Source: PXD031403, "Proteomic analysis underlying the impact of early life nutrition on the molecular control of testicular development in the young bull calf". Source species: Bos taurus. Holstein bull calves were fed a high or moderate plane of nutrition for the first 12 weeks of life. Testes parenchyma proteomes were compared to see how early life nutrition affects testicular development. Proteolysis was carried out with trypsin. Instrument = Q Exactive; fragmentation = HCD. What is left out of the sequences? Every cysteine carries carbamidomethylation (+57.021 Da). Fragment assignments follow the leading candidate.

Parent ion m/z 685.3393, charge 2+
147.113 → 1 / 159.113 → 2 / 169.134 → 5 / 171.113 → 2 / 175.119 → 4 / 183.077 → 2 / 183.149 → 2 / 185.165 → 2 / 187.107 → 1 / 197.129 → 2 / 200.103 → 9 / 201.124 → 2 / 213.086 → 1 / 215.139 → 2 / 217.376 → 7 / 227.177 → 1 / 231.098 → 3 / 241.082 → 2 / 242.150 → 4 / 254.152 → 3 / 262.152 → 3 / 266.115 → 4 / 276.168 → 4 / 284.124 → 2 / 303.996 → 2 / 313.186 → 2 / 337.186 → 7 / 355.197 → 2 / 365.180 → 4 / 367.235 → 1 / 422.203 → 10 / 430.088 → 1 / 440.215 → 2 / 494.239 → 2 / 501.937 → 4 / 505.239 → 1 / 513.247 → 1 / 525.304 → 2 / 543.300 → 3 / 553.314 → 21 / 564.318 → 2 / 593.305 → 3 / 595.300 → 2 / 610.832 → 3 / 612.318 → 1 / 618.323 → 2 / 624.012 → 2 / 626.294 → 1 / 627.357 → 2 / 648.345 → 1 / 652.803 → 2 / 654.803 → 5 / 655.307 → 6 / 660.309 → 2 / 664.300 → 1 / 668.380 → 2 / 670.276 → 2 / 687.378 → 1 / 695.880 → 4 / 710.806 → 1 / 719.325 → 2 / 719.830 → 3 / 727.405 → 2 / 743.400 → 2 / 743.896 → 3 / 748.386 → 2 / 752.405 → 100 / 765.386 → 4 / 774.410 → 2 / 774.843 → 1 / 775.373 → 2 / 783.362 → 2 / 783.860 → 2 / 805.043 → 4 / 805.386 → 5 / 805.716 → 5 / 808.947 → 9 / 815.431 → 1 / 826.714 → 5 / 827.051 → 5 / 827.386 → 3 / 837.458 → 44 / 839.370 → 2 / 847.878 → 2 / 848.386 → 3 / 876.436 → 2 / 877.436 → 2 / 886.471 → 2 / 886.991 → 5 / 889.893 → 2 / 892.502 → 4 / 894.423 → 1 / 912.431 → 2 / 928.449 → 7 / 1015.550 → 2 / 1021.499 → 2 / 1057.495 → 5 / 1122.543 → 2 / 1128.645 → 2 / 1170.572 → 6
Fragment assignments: y1 (175.119), y2 (262.152), y4 (505.239), y5 (618.323), y6 (765.386), y7 (928.449), y8 (1057.495), y9 (1170.572), b2 (200.103), b3 (313.186), b2-NH3 (183.077)
Sequences that fit: {"AQLEYFIQDSR": 0.90}
Modified residues: none
Formula: C61H92N16O20
Theoretical neutral mass: 1368.6674 Da
Error: -2.4 ppm
Explained intensity: 11%
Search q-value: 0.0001
Protein match: Malonate--CoA ligase ACSF3, mitochondrial (ACSF3, Q58DN7)
Location: 133-143
Order not fixed by the main ion series: A1-Q2, Q8-D9